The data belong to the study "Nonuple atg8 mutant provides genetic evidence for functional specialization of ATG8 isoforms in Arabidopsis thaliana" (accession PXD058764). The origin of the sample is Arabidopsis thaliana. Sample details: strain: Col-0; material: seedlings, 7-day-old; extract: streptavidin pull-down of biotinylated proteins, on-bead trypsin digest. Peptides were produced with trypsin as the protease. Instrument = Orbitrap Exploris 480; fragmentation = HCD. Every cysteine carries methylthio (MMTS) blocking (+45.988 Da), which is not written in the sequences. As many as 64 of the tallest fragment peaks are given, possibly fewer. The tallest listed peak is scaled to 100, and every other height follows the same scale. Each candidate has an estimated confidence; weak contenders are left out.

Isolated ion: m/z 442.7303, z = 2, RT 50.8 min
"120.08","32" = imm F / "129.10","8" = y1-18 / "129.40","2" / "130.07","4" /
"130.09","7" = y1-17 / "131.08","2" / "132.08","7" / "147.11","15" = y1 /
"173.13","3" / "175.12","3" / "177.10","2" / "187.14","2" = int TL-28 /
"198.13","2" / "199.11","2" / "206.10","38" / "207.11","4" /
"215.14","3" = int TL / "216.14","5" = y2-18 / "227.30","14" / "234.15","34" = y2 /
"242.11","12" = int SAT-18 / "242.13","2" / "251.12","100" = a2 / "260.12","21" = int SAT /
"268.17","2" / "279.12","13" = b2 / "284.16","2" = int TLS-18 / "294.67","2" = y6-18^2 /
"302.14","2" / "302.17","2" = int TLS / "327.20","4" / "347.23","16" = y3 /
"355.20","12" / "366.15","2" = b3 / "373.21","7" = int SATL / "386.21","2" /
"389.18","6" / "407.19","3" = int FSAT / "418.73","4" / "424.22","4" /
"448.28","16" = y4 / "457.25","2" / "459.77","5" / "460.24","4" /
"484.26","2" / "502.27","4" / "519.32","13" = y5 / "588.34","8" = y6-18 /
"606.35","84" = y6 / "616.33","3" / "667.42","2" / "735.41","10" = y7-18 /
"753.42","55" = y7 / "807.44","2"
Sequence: MFSATLSK
Confidence: 0.99
Calculated mass: 883.4473 Da
Precursor mass error: -1.5 ppm
Share of listed intensity explained: 76%
Bonds covered: 7 of 7
Peptide ends: one end was not made by the enzyme